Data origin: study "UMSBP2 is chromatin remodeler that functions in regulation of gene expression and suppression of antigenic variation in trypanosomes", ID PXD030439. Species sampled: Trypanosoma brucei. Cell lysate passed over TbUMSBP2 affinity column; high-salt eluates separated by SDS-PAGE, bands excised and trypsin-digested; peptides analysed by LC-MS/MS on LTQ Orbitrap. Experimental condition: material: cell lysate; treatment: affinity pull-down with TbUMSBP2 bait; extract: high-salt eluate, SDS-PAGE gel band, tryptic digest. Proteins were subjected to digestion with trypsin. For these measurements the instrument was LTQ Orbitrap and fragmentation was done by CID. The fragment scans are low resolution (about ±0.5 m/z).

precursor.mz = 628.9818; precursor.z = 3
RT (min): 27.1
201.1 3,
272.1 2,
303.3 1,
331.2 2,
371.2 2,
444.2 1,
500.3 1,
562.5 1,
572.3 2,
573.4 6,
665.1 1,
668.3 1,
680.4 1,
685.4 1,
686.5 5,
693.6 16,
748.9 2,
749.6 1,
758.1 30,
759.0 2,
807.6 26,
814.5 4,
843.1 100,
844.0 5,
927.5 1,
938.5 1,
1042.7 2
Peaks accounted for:
  843.1 y15++
  758.1 y13++
  807.6 y14++
  693.6 y12++
  201.1 b2+
  272.1 b3+
  371.2 b4+
  500.3 b5+
Top candidate: SLAVEGIDYEKPGYESK [90%]
Modified residues: none
Formula: C84H129N19O30
Calculated monoisotopic mass: 1883.9153 Da
Mass error: +4.4 ppm
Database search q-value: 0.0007
Species: Trypanosoma brucei
Observed mass: 1883.924 Da